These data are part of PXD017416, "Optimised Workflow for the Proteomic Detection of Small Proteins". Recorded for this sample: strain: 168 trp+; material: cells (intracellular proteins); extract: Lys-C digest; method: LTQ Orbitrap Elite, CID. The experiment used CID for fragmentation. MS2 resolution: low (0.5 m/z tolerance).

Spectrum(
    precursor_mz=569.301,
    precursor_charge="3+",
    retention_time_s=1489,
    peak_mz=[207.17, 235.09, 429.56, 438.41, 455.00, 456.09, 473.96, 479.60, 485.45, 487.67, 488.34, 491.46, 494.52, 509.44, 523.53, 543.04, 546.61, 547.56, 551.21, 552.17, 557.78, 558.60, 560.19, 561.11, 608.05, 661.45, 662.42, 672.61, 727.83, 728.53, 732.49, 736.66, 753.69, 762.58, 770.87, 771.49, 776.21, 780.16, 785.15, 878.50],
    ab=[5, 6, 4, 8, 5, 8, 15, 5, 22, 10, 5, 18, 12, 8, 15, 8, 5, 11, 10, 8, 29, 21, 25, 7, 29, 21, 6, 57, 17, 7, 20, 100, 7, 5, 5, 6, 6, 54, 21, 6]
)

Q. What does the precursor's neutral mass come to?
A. The m/z less the proton mass (1.00728), all multiplied by 3, is 1704.881 Da.

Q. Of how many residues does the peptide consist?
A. Peptide length = 15 residues.

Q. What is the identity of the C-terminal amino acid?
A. K, lysine.

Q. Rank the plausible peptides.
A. FSQEVQRVASQDLAK [very strong, 99%]

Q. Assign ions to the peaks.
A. [(207.17, "a2"), (235.09, "b2"), (438.41, "b7++"), (485.45, "y9-H2O++ or y13-H2O+++"), (487.67, "b8++"), (491.46, "y13+++"), (494.52, "y9++"), (523.53, "b9++"), (608.05, "y11++"), (661.45, "y6"), (662.42, "y6 M+1"), (672.61, "y12++"), (732.49, "y7"), (736.66, "y13++"), (770.87, "y14-H2O++"), (780.16, "y14++")]

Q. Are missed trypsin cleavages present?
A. The sequence shows 1: after R7.

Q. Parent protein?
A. Flotillin-like protein FloT (floT, O32076), residues 162 to 176.